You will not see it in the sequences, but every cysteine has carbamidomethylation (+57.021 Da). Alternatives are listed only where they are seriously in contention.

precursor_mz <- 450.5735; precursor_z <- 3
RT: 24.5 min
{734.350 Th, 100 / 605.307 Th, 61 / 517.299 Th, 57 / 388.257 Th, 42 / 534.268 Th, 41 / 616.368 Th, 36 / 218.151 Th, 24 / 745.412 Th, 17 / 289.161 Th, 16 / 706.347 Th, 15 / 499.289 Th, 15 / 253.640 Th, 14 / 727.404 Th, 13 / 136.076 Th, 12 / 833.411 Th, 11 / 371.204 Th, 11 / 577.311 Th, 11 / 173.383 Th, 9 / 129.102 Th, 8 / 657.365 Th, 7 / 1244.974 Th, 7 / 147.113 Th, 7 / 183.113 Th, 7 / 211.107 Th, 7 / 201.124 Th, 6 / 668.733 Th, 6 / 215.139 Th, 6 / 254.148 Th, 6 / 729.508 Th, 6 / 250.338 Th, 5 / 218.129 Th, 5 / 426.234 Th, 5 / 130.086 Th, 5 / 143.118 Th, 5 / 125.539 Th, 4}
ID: VRDYAEVEGIAK
Match confidence: 99%
Other contenders: -
Modifications: none; Chemical formula: C59H96N16O20; Explained intensity: 78%; Backbone bonds with an ion: 8 of 11; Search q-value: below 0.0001; Protein: Holliday junction branch migration complex subunit RuvB (ruvB, A0A0D8FXB2); Observed mass: 1348.699 Da; Order taken from the database: V1-D3, G9-I10
Peak identities:
{734.350 Th, 100 "b6" / 605.307 Th, 61 "b5" / 517.299 Th, 57 "y5" / 388.257 Th, 42 "y4" / 534.268 Th, 41 "b4" / 616.368 Th, 36 "y6" / 218.151 Th, 24 "y2" / 745.412 Th, 17 "y7" / 289.161 Th, 16 "n/a" / 706.347 Th, 15 "n/a" / 499.289 Th, 15 "y5-H2O" / 253.640 Th, 14 "n/a" / 727.404 Th, 13 "y7-H2O" / 136.076 Th, 12 "Imm-Y" / 833.411 Th, 11 "b7" / 371.204 Th, 11 "b3" / 577.311 Th, 11 "a5" / 173.383 Th, 9 "n/a" / 129.102 Th, 8 "y1-H2O" / 657.365 Th, 7 "n/a" / 1244.974 Th, 7 "n/a" / 147.113 Th, 7 "y1" / 183.113 Th, 7 "n/a" / 211.107 Th, 7 "n/a" / 201.124 Th, 6 "y2-NH3" / 668.733 Th, 6 "n/a" / 215.139 Th, 6 "n/a" / 254.148 Th, 6 "n/a" / 729.508 Th, 6 "n/a" / 250.338 Th, 5 "n/a" / 218.129 Th, 5 "n/a" / 426.234 Th, 5 "n/a" / 130.086 Th, 5 "y1-NH3" / 143.118 Th, 5 "n/a" / 125.539 Th, 4 "n/a"}

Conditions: Species sampled: Ferrimicrobium acidiphilum DSM 19497. The peptides come from proteins digested with trypsin. Spectra were acquired by HCD fragmentation; the instrument was Orbitrap Fusion.